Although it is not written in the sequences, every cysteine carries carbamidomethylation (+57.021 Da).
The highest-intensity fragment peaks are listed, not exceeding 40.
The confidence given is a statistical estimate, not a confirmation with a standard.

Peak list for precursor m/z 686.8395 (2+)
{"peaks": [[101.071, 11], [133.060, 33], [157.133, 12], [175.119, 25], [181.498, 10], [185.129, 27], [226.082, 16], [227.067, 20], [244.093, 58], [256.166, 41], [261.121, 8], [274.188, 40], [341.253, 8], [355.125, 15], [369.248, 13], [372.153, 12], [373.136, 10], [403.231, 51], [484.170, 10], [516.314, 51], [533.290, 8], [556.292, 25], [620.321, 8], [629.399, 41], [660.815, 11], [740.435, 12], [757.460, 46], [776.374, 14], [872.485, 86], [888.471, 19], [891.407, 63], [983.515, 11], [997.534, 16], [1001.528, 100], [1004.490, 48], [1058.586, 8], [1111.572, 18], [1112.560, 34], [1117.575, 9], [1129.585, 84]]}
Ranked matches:
1. DQQEDQLLEVR (99%)
Molecular formula: C56H93N17O23; Calculated monoisotopic mass: 1371.6630 Da; Share of listed intensity explained: 69%; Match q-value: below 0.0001; Measured neutral mass: 1371.664 Da; Residues whose order the peaks leave open: D1-Q2
Peak labels: 175.12 = y1 | 274.19 = y2 | 403.23 = y3 | 516.31 = y4 | 629.40 = y5 | 757.46 = y6 | 872.49 = y7 | 1001.53 = y8 | 1129.59 = y9 | 244.09 = b2 | 372.15 = b3 | 740.44 = y6-NH3 | 983.52 = y8-H2O | 1111.57 = y9-H2O | 1112.56 = y9-NH3 | 556.29 = y9-H2O++ | 620.32 = y10-H2O++ | 226.08 = b2-H2O | 227.07 = b2-NH3 | 355.13 = b3-NH3 | 484.17 = b4-NH3 | 373.14 = int QED | 101.07 = immonium Q

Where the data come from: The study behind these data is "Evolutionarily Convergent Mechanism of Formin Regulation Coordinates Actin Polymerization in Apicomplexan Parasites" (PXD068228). The sample derives from Toxoplasma gondii ME49. Conditions of this sample: strain: ME49; extract: in-gel tryptic digest. Cleavage enzyme: trypsin. Spectrometer: Orbitrap Eclipse.